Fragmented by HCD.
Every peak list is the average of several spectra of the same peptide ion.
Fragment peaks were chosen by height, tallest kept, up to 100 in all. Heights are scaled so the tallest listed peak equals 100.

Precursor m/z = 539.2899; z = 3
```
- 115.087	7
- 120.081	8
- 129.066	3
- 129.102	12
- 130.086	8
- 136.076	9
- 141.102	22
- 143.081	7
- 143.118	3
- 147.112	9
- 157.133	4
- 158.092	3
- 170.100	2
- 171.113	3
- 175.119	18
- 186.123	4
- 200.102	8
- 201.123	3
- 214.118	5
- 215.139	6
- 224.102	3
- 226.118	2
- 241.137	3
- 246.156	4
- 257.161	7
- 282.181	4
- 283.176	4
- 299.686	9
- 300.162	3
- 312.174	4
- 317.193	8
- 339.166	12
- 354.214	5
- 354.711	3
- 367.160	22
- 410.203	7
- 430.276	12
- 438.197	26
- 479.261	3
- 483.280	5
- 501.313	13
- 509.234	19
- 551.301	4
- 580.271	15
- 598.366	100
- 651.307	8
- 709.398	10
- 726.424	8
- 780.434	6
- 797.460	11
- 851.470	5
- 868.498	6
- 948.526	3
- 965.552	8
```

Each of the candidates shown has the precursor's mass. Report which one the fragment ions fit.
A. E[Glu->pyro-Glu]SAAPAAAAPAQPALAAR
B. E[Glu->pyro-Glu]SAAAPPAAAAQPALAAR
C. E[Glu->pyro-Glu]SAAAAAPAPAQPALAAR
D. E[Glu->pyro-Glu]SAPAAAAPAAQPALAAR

D, E[Glu->pyro-Glu]SAPAAAAPAAQPALAAR. Counting the matched b and y ions gives 16 for A, 12 for B, 13 for C and 18 for D.

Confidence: firm
Peak assignments: AA-CO internal = 115.087, AA internal = 143.081, y1-NH3 = 158.092, y1 = 175.119, AQ internal = 200.102, AAA internal = 214.118, QP internal = 226.118, y2 = 246.156, PAL internal = 282.181, y6++ = 299.686, y3 = 317.193, a4 = 339.166, b4 = 367.160, a5 = 410.203, y4 = 430.276, b5 = 438.197, PAAAAP internal = 479.261, y10++ = 483.280, y5 = 501.313, b6 = 509.234, b7 = 580.271, y6 = 598.366, b8 = 651.307, y16++ = 709.398, y7 = 726.424, y8-NH3 = 780.434, y8 = 797.460, y9-NH3 = 851.470, y9 = 868.498, y10-NH3 = 948.526, y10 = 965.552